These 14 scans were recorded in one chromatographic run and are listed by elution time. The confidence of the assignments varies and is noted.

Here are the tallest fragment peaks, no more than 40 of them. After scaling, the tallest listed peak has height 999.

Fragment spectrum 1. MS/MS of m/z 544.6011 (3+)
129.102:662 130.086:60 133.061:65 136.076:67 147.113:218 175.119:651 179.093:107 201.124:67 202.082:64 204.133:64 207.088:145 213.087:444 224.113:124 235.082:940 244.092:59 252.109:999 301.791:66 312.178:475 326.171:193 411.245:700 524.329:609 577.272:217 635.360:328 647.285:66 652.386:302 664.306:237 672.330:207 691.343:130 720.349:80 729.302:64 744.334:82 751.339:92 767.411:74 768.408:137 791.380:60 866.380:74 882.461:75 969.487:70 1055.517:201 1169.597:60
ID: NHPDLSSNDQLVHR, very high, 99%
Intensity explained: 73%; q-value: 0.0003; From protein: Malate dehydrogenase (SMACR_08400, A0A8S8ZBS2); Location: 208-221; Termini: one end was not made by the enzyme
What each peak is:
129.102 662 n/a
130.086 60 n/a
133.061 65 n/a
136.076 67 n/a
147.113 218 n/a
175.119 651 y1
179.093 107 n/a
201.124 67 internal LS
202.082 64 internal SN
204.133 64 n/a
207.088 145 n/a
213.087 444 internal PD
224.113 124 a2
235.082 940 b2-NH3
244.092 59 internal DQ
252.109 999 b2
301.791 66 n/a
312.178 475 y2
326.171 193 internal PDL
411.245 700 y3
524.329 609 y4
577.272 217 b5
635.360 328 y5-NH3
647.285 66 b6-NH3
652.386 302 y5
664.306 237 b6
672.330 207 n/a
691.343 130 n/a
720.349 80 n/a
729.302 64 n/a
744.334 82 n/a
751.339 92 b7
767.411 74 y6
768.408 137 n/a
791.380 60 n/a
866.380 74 n/a
882.461 75 n/a
969.487 70 n/a
1055.517 201 y9
1169.597 60 n/a

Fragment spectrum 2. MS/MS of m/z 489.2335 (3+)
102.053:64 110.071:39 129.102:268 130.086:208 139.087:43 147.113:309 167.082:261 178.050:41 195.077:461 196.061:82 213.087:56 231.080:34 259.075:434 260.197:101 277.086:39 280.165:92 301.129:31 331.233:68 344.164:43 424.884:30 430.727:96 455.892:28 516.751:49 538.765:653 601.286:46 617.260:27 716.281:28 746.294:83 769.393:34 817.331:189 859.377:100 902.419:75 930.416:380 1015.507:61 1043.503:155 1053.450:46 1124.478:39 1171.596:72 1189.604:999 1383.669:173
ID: EM[+15.9949]ITDRDEEALK, very high, 99%
Intensity explained: 56%; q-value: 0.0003; From protein: Nucleosome assembly protein (SMACR_04506, A0A8S9A309); Location: 295-306; Termini: one end was not made by the enzyme
What each peak is:
102.053 64 a1
110.071 39 n/a
129.102 268 y1-H2O
130.086 208 y1-NH3
139.087 43 n/a
147.113 309 y1
167.082 261 n/a
178.050 41 n/a
195.077 461 n/a
196.061 82 n/a
213.087 56 b2-CH4SO
231.080 34 n/a
259.075 434 b2-H2O
260.197 101 y2
277.086 39 b2
280.165 92 n/a
301.129 31 n/a
331.233 68 y3
344.164 43 y6-NH3++
424.884 30 n/a
430.727 96 y7++
455.892 28 n/a
516.751 49 n/a
538.765 653 y9++
601.286 46 n/a
617.260 27 n/a
716.281 28 n/a
746.294 83 n/a
769.393 34 n/a
817.331 189 n/a
859.377 100 n/a
902.419 75 n/a
930.416 380 n/a
1015.507 61 n/a
1043.503 155 n/a
1053.450 46 n/a
1124.478 39 n/a
1171.596 72 y10-H2O
1189.604 999 y10
1383.669 173 n/a

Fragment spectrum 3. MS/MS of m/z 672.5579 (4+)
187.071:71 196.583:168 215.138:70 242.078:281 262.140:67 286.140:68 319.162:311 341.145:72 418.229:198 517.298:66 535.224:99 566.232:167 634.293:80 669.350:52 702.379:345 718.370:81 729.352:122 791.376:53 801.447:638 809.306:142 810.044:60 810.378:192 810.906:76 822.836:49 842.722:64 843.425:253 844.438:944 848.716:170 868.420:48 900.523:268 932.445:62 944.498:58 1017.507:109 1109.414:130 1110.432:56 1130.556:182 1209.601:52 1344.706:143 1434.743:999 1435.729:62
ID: GSDGGEGQHGAN[+0.9840]GQPGADGHVVGQVVGDK, low, 60% / GSDGGEGQHGANGQ[+0.9840]PGADGHVVGQVVGDK, very low, 25% / another sequence or form, very low, 15%
From protein: Uncharacterized protein (SMACR_04870, A0A8S8ZZJ3); Location: 338-366
What each peak is, taking the likeliest candidate:
187.071 71 internal GE
196.583 168 n/a
215.138 70 n/a
242.078 281 b3-H2O
262.140 67 y2
286.140 68 n/a
319.162 311 y3
341.145 72 internal PGAD
418.229 198 y4
517.298 66 y5
535.224 99 internal PGADGH
566.232 167 n/a
634.293 80 n/a
669.350 52 y14++
702.379 345 y7
718.370 81 n/a
729.352 122 n/a
791.376 53 n/a
801.447 638 y8
809.306 142 n/a
810.044 60 y26+++
810.378 192 n/a
810.906 76 n/a
822.836 49 n/a
842.722 64 n/a
843.425 253 n/a
844.438 944 n/a
848.716 170 n/a
868.420 48 n/a
900.523 268 y9
932.445 62 n/a
944.498 58 n/a
1017.507 109 n/a
1109.414 130 n/a
1110.432 56 n/a
1130.556 182 n/a
1209.601 52 y12
1344.706 143 n/a
1434.743 999 y15
1435.729 62 n/a

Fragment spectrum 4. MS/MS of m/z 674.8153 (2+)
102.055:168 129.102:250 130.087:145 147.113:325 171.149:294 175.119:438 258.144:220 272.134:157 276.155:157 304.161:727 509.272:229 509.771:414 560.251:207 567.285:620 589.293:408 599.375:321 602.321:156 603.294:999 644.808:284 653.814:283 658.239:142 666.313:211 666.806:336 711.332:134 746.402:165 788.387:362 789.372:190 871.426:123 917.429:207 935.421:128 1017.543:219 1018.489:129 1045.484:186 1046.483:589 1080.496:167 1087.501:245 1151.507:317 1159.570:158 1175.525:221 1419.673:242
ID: SEDRDLTVEER, low, 40% / another sequence or form, low, 60%
What each peak is:
102.055 168 E immonium
129.102 250 n/a
130.087 145 n/a
147.113 325 n/a
171.149 294 n/a
175.119 438 y1
258.144 220 n/a
272.134 157 n/a
276.155 157 n/a
304.161 727 y2
509.272 229 y8++
509.771 414 n/a
560.251 207 n/a
567.285 620 n/a
589.293 408 n/a
599.375 321 n/a
602.321 156 n/a
603.294 999 n/a
644.808 284 n/a
653.814 283 n/a
658.239 142 n/a
666.313 211 prec-NH3++
666.806 336 n/a
711.332 134 n/a
746.402 165 y6
788.387 362 n/a
789.372 190 n/a
871.426 123 n/a
917.429 207 n/a
935.421 128 n/a
1017.543 219 y8
1018.489 129 n/a
1045.484 186 b9
1046.483 589 n/a
1080.496 167 n/a
1087.501 245 n/a
1151.507 317 n/a
1159.570 158 n/a
1175.525 221 n/a
1419.673 242 n/a

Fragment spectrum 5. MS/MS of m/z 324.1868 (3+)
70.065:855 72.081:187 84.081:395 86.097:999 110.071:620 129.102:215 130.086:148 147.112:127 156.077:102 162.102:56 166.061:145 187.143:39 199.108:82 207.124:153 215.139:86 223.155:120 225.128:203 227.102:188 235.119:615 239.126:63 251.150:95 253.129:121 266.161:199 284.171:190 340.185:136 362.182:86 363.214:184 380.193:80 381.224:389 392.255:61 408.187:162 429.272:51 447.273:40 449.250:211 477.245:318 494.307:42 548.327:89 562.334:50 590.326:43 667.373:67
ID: PELHLPHK, very high, 99%
Intensity explained: 82%; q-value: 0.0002; From protein: Uncharacterized protein (SMACR_12071, A0A8S8ZY69); Location: 707-714; Termini: one end was not made by the enzyme
What each peak is:
70.065 855 P immonium
72.081 187 n/a
84.081 395 K-NH3 immonium
86.097 999 L/I immonium
110.071 620 H immonium
129.102 215 y1-H2O
130.086 148 y1-NH3
147.112 127 y1
156.077 102 n/a
162.102 56 n/a
166.061 145 n/a
187.143 39 n/a
199.108 82 a2
207.124 153 internal PH-CO
215.139 86 n/a
223.155 120 internal LH-CO
225.128 203 n/a
227.102 188 b2
235.119 615 internal PH
239.126 63 b4++
251.150 95 internal LH
253.129 121 n/a
266.161 199 y2-H2O
284.171 190 y2
340.185 136 b3
362.182 86 internal ELH-H2O
363.214 184 y3-H2O
380.193 80 internal ELH
381.224 389 y3
392.255 61 n/a
408.187 162 n/a
429.272 51 n/a
447.273 40 n/a
449.250 211 a4
477.245 318 b4
494.307 42 y4
548.327 89 n/a
562.334 50 a5
590.326 43 b5
667.373 67 n/a

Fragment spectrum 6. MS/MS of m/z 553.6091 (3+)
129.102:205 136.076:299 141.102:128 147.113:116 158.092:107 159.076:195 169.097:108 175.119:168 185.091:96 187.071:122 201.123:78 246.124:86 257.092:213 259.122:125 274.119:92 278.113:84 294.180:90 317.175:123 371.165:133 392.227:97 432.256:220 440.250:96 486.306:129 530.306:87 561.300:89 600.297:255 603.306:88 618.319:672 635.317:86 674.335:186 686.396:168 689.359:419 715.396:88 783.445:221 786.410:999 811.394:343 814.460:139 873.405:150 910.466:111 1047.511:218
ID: AW[+15.9949]KENLDPAGESGIR, moderate, 75% / another sequence or form, very low, 25%
What each peak is:
129.102 205 n/a
136.076 299 n/a
141.102 128 internal PA-CO
147.113 116 n/a
158.092 107 y1-NH3
159.076 195 internal GE-CO
169.097 108 internal PA
175.119 168 y1
185.091 96 n/a
187.071 122 internal GE
201.123 78 n/a
246.124 86 a2
257.092 213 n/a
259.122 125 n/a
274.119 92 b2
278.113 84 n/a
294.180 90 n/a
317.175 123 n/a
371.165 133 n/a
392.227 97 n/a
432.256 220 y4
440.250 96 n/a
486.306 129 n/a
530.306 87 n/a
561.300 89 y5
600.297 255 n/a
603.306 88 n/a
618.319 672 y6
635.317 86 n/a
674.335 186 n/a
686.396 168 n/a
689.359 419 y7
715.396 88 n/a
783.445 221 n/a
786.410 999 y8
811.394 343 n/a
814.460 139 n/a
873.405 150 b7
910.466 111 n/a
1047.511 218 n/a

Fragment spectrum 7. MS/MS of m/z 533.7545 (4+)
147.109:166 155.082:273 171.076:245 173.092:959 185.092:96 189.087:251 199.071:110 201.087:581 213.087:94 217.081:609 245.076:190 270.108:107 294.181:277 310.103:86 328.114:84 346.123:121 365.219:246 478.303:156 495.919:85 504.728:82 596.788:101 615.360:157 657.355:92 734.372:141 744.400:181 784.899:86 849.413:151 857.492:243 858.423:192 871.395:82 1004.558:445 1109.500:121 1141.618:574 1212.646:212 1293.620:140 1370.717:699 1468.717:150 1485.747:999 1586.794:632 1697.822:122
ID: AETDETN[+0.9840]GTAHFLEHLAFK, high, 90%
Intensity explained: 85%; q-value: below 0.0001; From protein: mitochondrial processing peptidase (SMACR_05811, A0A8S8ZMY7); Location: 9-27
What each peak is:
147.109 166 n/a
155.082 273 n/a
171.076 245 n/a
173.092 959 a2
185.092 96 n/a
189.087 251 internal TD-CO
199.071 110 internal TD-H2O
201.087 581 b2
213.087 94 n/a
217.081 609 internal TD
245.076 190 internal DE
270.108 107 n/a
294.181 277 y2
310.103 86 n/a
328.114 84 internal ETD-H2O
346.123 121 internal ETD
365.219 246 y3
478.303 156 y4
495.919 85 y13+++
504.728 82 n/a
596.788 101 n/a
615.360 157 y5
657.355 92 y11++
734.372 141 y13-H2O++
744.400 181 y6
784.899 86 y14-H2O++
849.413 151 y15-H2O++
857.492 243 y7
858.423 192 y15++
871.395 82 n/a
1004.558 445 y8
1109.500 121 n/a
1141.618 574 y9
1212.646 212 y10
1293.620 140 n/a
1370.717 699 y12
1468.717 150 y13-NH3
1485.747 999 y13
1586.794 632 y14
1697.822 122 y15-H2O

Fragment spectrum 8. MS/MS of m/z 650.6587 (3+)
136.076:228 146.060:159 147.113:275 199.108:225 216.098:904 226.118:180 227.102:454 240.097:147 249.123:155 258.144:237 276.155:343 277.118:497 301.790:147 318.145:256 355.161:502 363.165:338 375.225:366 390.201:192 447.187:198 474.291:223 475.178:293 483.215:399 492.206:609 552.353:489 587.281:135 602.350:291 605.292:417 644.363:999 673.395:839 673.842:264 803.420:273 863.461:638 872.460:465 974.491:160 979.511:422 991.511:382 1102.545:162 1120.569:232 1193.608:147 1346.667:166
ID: TNFEIPEQQW[+3.9949]AQVVEK, high, 90%
Intensity explained: 56%; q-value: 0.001; From protein: alcohol dehydrogenase (SMACR_02442, A0A8S8ZTK0); Location: 2-17
What each peak is:
136.076 228 n/a
146.060 159 n/a
147.113 275 y1
199.108 225 internal PE-CO
216.098 904 b2
226.118 180 n/a
227.102 454 internal PE
240.097 147 n/a
249.123 155 internal FE-CO
258.144 237 y2-H2O
276.155 343 y2
277.118 497 internal FE
301.790 147 n/a
318.145 256 n/a
355.161 502 internal PEQ
363.165 338 b3
375.225 366 y3
390.201 192 internal FEI
447.187 198 n/a
474.291 223 y4
475.178 293 b4-NH3
483.215 399 n/a
492.206 609 b4
552.353 489 n/a
587.281 135 b5-H2O
602.350 291 y5
605.292 417 b5
644.363 999 n/a
673.395 839 n/a
673.842 264 n/a
803.420 273 n/a
863.461 638 y7
872.460 465 n/a
974.491 160 y8-NH3
979.511 422 n/a
991.511 382 y8
1102.545 162 y9-NH3
1120.569 232 n/a
1193.608 147 n/a
1346.667 166 n/a

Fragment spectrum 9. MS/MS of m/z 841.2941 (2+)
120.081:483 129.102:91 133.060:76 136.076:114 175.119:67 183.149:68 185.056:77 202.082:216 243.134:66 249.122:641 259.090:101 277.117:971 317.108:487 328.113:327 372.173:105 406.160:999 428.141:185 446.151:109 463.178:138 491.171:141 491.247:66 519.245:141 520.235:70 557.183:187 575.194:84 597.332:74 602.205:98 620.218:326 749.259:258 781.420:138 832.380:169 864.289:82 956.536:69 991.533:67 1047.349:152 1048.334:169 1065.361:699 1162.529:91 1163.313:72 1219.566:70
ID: FEELPDDYEEDS[+79.9663]N, very high, 98%
Intensity explained: 72%; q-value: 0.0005; From protein: Guanine nucleotide exchange factor synembryn (SMACR_04831, A0A8S8ZYK4); Location: 466-478
What each peak is:
120.081 483 F immonium
129.102 91 n/a
133.060 76 y1
136.076 114 Y immonium
175.119 67 n/a
183.149 68 n/a
185.056 77 n/a
202.082 216 y2-H3PO4
243.134 66 internal EL
249.122 641 a2
259.090 101 internal EE
277.117 971 b2
317.108 487 y3-H3PO4
328.113 327 internal PDD
372.173 105 n/a
406.160 999 b3
428.141 185 n/a
446.151 109 y4-H3PO4
463.178 138 n/a
491.171 141 n/a
491.247 66 a4
519.245 141 b4
520.235 70 n/a
557.183 187 n/a
575.194 84 y5-H3PO4
597.332 74 n/a
602.205 98 n/a
620.218 326 internal PDDYE
749.259 258 internal PDDYEE
781.420 138 n/a
832.380 169 n/a
864.289 82 n/a
956.536 69 n/a
991.533 67 n/a
1047.349 152 n/a
1048.334 169 n/a
1065.361 699 y9-H3PO4
1162.529 91 n/a
1163.313 72 n/a
1219.566 70 n/a

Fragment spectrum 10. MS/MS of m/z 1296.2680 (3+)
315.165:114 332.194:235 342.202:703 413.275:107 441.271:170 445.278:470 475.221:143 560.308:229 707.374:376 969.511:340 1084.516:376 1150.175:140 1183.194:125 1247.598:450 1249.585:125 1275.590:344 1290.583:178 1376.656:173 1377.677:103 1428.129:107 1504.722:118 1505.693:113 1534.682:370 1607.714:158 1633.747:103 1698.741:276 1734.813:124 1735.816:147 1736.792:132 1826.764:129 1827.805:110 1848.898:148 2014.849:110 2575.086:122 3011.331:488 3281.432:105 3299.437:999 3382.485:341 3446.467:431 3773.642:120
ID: IDIVM[+15.9949]SNSGTESWDKTEEITEEKYDYVFDLNAK selected as M+1, moderate, 80% / IDIVM[+15.9949]SN[+0.9840]SGTESWDKTEEITEEKYDYVFDLNAK, very low, 5% / another sequence or form, very low, 15%
From protein: Putative tetrahydroxynaphthalene reductase (teh, A7DWM4); Location: 93-125
What each peak is, taking the likeliest candidate:
315.165 114 y3-NH3
332.194 235 y3
342.202 703 b3
413.275 107 a4
441.271 170 b4
445.278 470 y4
475.221 143 internal DIVM[+15.9949]
560.308 229 y5
707.374 376 y6
969.511 340 y8
1084.516 376 y9
1150.175 140 n/a
1183.194 125 n/a
1247.598 450 y10
1249.585 125 n/a
1275.590 344 n/a
1290.583 178 n/a
1376.656 173 n/a
1377.677 103 n/a
1428.129 107 n/a
1504.722 118 y12
1505.693 113 y25++
1534.682 370 n/a
1607.714 158 n/a
1633.747 103 n/a
1698.741 276 n/a
1734.813 124 y14
1735.816 147 y14 iso1
1736.792 132 n/a
1826.764 129 n/a
1827.805 110 n/a
1848.898 148 n/a
2014.849 110 n/a
2575.086 122 n/a
3011.331 488 n/a
3281.432 105 y28-NH3
3299.437 999 n/a
3382.485 341 n/a
3446.467 431 n/a
3773.642 120 n/a

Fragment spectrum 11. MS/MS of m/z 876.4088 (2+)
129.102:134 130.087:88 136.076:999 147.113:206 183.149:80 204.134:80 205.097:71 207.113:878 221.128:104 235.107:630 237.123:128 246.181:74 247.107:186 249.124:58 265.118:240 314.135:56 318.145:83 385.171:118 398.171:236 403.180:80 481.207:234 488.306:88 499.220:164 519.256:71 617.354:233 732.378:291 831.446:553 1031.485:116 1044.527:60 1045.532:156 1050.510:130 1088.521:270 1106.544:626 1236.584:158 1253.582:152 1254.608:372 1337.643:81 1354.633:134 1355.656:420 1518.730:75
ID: SFYTFGW[+31.9898]VDEELVK, high, 90%
Intensity explained: 78%; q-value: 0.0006; From protein: Peptidase A1 domain-containing protein (SMACR_07843, A0A8S8ZLD4); Location: 279-292
What each peak is:
129.102 134 y1-H2O
130.087 88 y1-NH3
136.076 999 Y immonium
147.113 206 y1
183.149 80 n/a
204.134 80 n/a
205.097 71 internal FG
207.113 878 a2
221.128 104 internal TF-CO
235.107 630 b2
237.123 128 internal YT-CO
246.181 74 y2
247.107 186 internal YT-H2O
249.124 58 internal TF
265.118 240 internal YT
314.135 56 n/a
318.145 83 internal W[+31.9898]V
385.171 118 n/a
398.171 236 b3
403.180 80 n/a
481.207 234 b4-H2O
488.306 88 y4
499.220 164 b4
519.256 71 n/a
617.354 233 y5
732.378 291 y6
831.446 553 y7
1031.485 116 n/a
1044.527 60 n/a
1045.532 156 n/a
1050.510 130 n/a
1088.521 270 y9-H2O
1106.544 626 y9
1236.584 158 y10-NH3
1253.582 152 n/a
1254.608 372 n/a
1337.643 81 y11-NH3
1354.633 134 y11
1355.656 420 n/a
1518.730 75 n/a

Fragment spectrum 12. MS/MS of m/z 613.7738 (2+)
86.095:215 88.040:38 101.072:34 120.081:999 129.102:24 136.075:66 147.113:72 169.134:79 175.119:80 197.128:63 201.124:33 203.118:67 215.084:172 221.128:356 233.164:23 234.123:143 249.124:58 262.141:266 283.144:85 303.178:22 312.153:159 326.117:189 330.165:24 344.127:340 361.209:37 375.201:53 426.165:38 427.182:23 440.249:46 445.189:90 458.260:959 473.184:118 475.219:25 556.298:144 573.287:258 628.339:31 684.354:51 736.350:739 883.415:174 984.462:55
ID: C[+39.9949]VTFYDPVDK, moderate, 75% / another sequence or form, very low, 25%
What each peak is:
86.095 215 n/a
88.040 38 D immonium
101.072 34 n/a
120.081 999 F immonium
129.102 24 y1-H2O
136.075 66 Y immonium
147.113 72 y1
169.134 79 internal PV-CO
175.119 80 n/a
197.128 63 internal PV
201.124 33 internal VT
203.118 67 n/a
215.084 172 a2
221.128 356 internal TF-CO
233.164 23 n/a
234.123 143 n/a
249.124 58 internal TF
262.141 266 y2
283.144 85 n/a
303.178 22 n/a
312.153 159 internal DPV
326.117 189 b3-H2O
330.165 24 n/a
344.127 340 b3
361.209 37 y3
375.201 53 n/a
426.165 38 internal FYD
427.182 23 internal DPVD
440.249 46 y4-H2O
445.189 90 n/a
458.260 959 y4
473.184 118 b4-H2O
475.219 25 internal YDPV
556.298 144 n/a
573.287 258 y5
628.339 31 n/a
684.354 51 n/a
736.350 739 y6
883.415 174 y7
984.462 55 y8

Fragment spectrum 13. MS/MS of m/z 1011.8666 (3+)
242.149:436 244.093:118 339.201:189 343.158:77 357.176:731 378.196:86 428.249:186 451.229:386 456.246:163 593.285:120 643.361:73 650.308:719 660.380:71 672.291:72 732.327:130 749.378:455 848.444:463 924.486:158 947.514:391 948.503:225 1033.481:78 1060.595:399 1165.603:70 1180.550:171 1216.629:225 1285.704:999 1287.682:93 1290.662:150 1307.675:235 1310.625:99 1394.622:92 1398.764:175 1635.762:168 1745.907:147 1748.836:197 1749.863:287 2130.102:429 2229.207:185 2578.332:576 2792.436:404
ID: LQDVFTTVGVNNPIDLPQIVVVGSQSSGK, carrying a sodium ion in place of a proton (+21.982 Da) at an undetermined site, high, 90%
From protein: Vacuolar protein sorting-associated protein 1 (SMACR_04485, A0A8S8ZX08); Location: 28-56
What each peak is:
242.149 436 b2
244.093 118 internal QD
339.201 189 internal LPQ
343.158 77 internal QDV
357.176 731 b3
378.196 86 y4
428.249 186 a4
451.229 386 n/a
456.246 163 b4
593.285 120 y6
643.361 73 y13++
650.308 719 y7
660.380 71 n/a
672.291 72 n/a
732.327 130 n/a
749.378 455 y8
848.444 463 y9
924.486 158 n/a
947.514 391 y10
948.503 225 n/a
1033.481 78 n/a
1060.595 399 y11
1165.603 70 y23++
1180.550 171 n/a
1216.629 225 n/a
1285.704 999 y13
1287.682 93 n/a
1290.662 150 n/a
1307.675 235 n/a
1310.625 99 n/a
1394.622 92 n/a
1398.764 175 n/a
1635.762 168 n/a
1745.907 147 y17
1748.836 197 n/a
1749.863 287 n/a
2130.102 429 y21
2229.207 185 y22
2578.332 576 y25
2792.436 404 y27

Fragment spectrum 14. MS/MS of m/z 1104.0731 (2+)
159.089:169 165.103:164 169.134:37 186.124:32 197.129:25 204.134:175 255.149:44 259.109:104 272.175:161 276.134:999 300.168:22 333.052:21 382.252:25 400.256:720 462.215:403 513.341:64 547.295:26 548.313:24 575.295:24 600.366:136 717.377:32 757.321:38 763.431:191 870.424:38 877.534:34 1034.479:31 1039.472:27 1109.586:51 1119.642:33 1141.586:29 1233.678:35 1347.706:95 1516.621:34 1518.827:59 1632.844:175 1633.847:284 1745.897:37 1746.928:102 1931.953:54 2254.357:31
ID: FQWIN[+0.9840]GLNDELLYSLPVGK, high, 85% / another sequence or form, very low, 15%
Intensity explained: 77%; From protein: FAD-binding domain-containing protein (SMACR_07304, A0A8S8ZJW4); Location: 106-124
What each peak is:
159.089 169 n/a
165.103 164 n/a
169.134 37 internal PV-CO
186.124 32 y2-H2O
197.129 25 internal PV
204.134 175 y2
255.149 44 n/a
259.109 104 b2-NH3
272.175 161 internal WI-CO
276.134 999 b2
300.168 22 internal WI
333.052 21 n/a
382.252 25 n/a
400.256 720 y4
462.215 403 b3
513.341 64 y5
547.295 26 n/a
548.313 24 n/a
575.295 24 b4
600.366 136 y6
717.377 32 n/a
757.321 38 n/a
763.431 191 y7
870.424 38 n/a
877.534 34 n/a
1034.479 31 n/a
1039.472 27 n/a
1109.586 51 n/a
1119.642 33 n/a
1141.586 29 n/a
1233.678 35 y11
1347.706 95 y12
1516.621 34 n/a
1518.827 59 n/a
1632.844 175 y15
1633.847 284 y15 iso1
1745.897 37 n/a
1746.928 102 n/a
1931.953 54 n/a
2254.357 31 n/a

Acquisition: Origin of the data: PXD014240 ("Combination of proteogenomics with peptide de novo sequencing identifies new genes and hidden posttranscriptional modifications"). This one is from Sordaria macrospora. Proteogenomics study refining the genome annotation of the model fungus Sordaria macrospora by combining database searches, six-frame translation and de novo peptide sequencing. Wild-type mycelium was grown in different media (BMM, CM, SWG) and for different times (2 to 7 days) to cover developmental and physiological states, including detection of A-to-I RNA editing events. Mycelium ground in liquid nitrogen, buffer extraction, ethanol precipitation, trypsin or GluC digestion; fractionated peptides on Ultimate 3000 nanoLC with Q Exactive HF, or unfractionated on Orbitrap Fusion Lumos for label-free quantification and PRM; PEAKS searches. Recorded for this sample: strain: R19027 (wild type); genotype: wild type; genome: PRJNA391581; material: mycelium; time: 7 days; medium: BMM liquid medium; method: trypsin digestion, pH 8. The sample was digested using trypsin.